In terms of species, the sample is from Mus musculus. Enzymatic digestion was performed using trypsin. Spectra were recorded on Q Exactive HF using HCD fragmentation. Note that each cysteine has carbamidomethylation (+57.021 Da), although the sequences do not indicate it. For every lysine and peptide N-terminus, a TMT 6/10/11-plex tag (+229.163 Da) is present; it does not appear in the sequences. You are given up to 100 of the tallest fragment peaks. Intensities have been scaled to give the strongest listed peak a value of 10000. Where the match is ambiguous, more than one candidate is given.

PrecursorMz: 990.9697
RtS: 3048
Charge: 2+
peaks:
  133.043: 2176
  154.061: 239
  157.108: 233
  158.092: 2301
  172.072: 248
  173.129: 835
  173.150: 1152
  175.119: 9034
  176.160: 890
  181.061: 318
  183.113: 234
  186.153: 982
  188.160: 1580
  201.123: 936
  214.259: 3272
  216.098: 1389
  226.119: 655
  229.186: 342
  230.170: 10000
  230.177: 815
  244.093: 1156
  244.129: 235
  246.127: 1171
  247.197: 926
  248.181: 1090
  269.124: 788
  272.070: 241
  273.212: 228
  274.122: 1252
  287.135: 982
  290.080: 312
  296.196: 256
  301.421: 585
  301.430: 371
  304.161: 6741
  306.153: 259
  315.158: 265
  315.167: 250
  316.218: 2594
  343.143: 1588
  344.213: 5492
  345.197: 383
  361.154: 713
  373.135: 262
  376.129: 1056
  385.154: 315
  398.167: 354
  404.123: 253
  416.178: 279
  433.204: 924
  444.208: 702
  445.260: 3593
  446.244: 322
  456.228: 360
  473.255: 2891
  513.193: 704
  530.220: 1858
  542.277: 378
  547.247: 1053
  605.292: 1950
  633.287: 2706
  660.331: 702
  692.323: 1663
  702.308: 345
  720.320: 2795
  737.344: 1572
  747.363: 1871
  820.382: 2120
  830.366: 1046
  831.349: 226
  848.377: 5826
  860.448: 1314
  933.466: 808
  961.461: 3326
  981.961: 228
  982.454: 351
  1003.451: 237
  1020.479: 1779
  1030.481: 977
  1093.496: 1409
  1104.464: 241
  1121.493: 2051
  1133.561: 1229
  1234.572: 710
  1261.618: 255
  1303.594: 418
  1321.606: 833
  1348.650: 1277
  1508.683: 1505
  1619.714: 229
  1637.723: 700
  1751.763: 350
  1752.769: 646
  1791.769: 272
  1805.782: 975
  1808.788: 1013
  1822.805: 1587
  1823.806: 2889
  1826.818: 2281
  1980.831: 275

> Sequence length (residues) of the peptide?
Length: 14 residues.

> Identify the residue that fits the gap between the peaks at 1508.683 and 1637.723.
The gap equals 129.040 and corresponds to glutamate (E), which has a residue mass of 129.043.

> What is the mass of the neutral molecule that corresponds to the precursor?
The m/z less the proton mass (1.00728), all multiplied by 2, is 1979.925 Da.

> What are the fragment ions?
ion	m/z
y1 +R	175.119
y2 +E	304.161
y3 +E	433.204
y4 +N	547.247
y5 +L	660.331
y6 +S	747.363
y7 +L	860.448
y8 +C	1020.479
y9 +L	1133.561
y10 +Q	1261.618
y11 +S	1348.650
y12 +C	1508.683
y13 +E	1637.723
b1 +N	344.213
b2 +E	473.255
b3 +C	633.287
b4 +S	720.320
b5 +Q	848.377
b6 +L	961.461
b7 +C	1121.493
b8 +L	1234.572
b9 +S	1321.606
y1-H2O	157.108
y1-NH3	158.092
y2-NH3	287.135
y3-NH3	416.178
y4-NH3	530.220
y8-NH3	1003.451
y13-H2O	1619.714
b2-NH3	456.228
b4-H2O	702.308
b5-H2O	830.366
b5-NH3	831.349
b7-NH3	1104.464
b9-H2O	1303.594
a1	316.218
a2	445.260
a3	605.292
a4	692.323
a5	820.382
a6	933.466
a7	1093.496
precursor-H2O(2+)	981.961
precursor-NH3(2+)	982.454
int LS-CO	173.129
int LS-H2O	183.113
int LS	201.123
int SQ	216.098
int NE	244.093
int LC-CO	246.127
int EC-H2O	272.070
int LC	274.122
int EC	290.080
int SLN	315.167
int CLS-H2O	343.143
int CLS	361.154
int NEE	373.135
int CSQ	376.129
int SLNE	444.208
immonium C(cam)	133.043
cleaved tag	230.170

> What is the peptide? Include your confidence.
NECSQLCLSLNEER, probability 99%